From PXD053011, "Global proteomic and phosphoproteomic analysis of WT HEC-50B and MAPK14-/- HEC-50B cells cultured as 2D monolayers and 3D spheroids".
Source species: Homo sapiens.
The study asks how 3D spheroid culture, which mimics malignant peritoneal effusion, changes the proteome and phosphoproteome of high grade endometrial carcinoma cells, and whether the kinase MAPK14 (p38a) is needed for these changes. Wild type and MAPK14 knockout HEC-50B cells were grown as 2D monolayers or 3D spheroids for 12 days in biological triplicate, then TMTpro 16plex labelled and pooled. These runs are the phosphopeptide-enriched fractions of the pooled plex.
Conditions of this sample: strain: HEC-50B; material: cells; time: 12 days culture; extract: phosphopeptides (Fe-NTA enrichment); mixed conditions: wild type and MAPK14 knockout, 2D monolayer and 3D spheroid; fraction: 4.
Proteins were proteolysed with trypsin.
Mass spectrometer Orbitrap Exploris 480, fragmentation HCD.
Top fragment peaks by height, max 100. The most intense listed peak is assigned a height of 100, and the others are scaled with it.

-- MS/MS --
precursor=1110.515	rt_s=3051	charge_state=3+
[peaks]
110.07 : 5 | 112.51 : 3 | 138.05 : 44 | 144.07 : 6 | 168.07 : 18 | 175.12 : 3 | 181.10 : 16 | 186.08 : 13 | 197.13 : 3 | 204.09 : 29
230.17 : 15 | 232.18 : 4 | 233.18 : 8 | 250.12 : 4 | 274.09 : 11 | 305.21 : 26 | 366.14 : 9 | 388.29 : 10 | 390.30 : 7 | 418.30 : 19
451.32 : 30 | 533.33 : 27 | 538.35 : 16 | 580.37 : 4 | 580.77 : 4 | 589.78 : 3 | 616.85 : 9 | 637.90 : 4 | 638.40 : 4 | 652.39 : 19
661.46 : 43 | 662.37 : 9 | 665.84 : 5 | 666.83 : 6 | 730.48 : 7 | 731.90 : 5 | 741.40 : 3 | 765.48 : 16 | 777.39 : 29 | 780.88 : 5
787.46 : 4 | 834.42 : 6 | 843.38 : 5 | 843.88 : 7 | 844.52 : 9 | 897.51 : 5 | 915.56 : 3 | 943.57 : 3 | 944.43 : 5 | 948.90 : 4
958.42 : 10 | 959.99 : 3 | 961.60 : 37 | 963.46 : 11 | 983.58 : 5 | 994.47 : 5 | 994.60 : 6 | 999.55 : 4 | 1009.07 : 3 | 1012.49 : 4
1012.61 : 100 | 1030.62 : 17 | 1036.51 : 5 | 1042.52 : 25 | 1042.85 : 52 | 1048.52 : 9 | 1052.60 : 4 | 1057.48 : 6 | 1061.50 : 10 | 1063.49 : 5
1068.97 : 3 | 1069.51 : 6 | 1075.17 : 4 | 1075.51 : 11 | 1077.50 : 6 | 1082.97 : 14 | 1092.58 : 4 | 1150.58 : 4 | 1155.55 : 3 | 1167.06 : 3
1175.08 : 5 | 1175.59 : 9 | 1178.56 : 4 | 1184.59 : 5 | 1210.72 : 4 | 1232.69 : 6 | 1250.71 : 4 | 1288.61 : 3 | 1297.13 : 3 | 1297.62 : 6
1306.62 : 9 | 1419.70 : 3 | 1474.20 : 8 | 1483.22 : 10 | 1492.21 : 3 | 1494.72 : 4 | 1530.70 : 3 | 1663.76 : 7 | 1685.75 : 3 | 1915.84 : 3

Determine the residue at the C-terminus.
Residue: lysine (K).

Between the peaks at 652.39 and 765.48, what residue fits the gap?
Peak-to-peak difference 113.09; matches leucine or isoleucine (L/I), residue mass 113.08.

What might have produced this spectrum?
* [+304.2071]-IDEDGENTQIEDT[+79.9663]EPMS[+79.9663]PVLNSK[+304.2071] (fairly high, 90%)

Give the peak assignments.
- 305.21: whole tag
- 390.30: a1
- 418.30: b1
- 451.32: y1
- 533.33: b2
- 538.35: y2
- 652.39: y3
- 662.37: b3
- 765.48: y4
- 777.39: b4
- 834.42: b5
- 961.60: y6
- 963.46: b6
- 1030.62: y7-H3PO4
- 1077.50: b7
- 1178.56: b8
- 1288.61: b9-H2O
- 1306.62: b9
- 1419.70: b10
- 1663.76: b12

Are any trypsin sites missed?
Missed sites: 0.

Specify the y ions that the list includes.
y1, y2, y3, y4 and y6.

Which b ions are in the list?
b1, b2, b3, b4, b5, b6, b7, b8, b9, b10 and b12.

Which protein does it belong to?
TP53-binding protein 1 (TP53BP1, Q12888), residues 536 to 558.